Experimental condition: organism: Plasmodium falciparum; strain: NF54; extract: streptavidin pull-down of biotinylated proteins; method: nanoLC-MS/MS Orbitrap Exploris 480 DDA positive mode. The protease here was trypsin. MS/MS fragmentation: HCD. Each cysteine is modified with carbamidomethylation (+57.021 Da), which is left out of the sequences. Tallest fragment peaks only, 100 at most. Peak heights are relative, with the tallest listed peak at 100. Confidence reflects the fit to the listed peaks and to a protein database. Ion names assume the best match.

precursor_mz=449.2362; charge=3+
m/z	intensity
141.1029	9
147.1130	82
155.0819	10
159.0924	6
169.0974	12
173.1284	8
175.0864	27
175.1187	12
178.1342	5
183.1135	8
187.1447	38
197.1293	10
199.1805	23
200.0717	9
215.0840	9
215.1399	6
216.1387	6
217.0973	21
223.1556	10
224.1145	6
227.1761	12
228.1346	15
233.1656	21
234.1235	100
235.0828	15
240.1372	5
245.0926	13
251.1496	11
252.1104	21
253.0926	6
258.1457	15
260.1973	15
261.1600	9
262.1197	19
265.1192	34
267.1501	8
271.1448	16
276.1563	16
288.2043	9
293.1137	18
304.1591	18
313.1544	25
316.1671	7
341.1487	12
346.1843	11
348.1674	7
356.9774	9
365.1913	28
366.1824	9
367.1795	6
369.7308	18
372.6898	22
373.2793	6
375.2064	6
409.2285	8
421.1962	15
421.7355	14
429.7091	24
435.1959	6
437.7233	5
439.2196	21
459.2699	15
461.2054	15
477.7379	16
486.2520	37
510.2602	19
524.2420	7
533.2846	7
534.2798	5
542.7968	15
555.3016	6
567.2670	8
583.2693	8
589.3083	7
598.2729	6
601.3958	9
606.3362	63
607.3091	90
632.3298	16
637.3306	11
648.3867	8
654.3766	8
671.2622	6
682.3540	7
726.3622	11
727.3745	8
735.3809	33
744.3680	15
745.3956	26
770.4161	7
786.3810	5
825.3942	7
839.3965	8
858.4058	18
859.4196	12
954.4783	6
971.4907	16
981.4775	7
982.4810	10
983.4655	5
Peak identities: y(1) +K (147.1130), y(2) +E (276.1563), y(3) +Y (439.2196), y(4) +A (510.2602), y(5) +P (607.3091), y(5)²⁺ (304.1591), y(6) +H (744.3680), y(6)²⁺ (372.6898), y(7) +N (858.4058), y(7)²⁺ (429.7091), y(8) +L (971.4907), y(8)²⁺ (486.2520), y(9)²⁺ +I (542.7968), b(2) +NF (262.1197), b(3) +I (375.2064), y(2)-H2O (258.1457), y(6)-H2O (726.3622), y(7)-NH3²⁺ (421.1962), y(8)-NH3 (954.4783), y(8)-NH3²⁺ (477.7379), y(9)-NH3²⁺ (534.2798), b(2)-NH3 (245.0926), a(2) (234.1235), internal-LNH (365.1913), internal-PAYE (461.2054)
Match: NFILNHPAYEK
Estimated probability: 99%
Mods: none
Molecular formula: C63H92N16O17
Calculated monoisotopic mass: 1344.6826 Da
Precursor mass error: +3.1 ppm
Backbone bonds with an ion: 9 of 10
Measured neutral mass: 1344.687 Da
Further peaks fit a co-eluting peptide: YEFLNGR, charge 2, m/z 449.73; its peaks: y(1) (175.1187), b(2) (293.1137), y(3) (346.1843), y(4) (459.2699), y(5) (606.3362), y(6) (735.3809)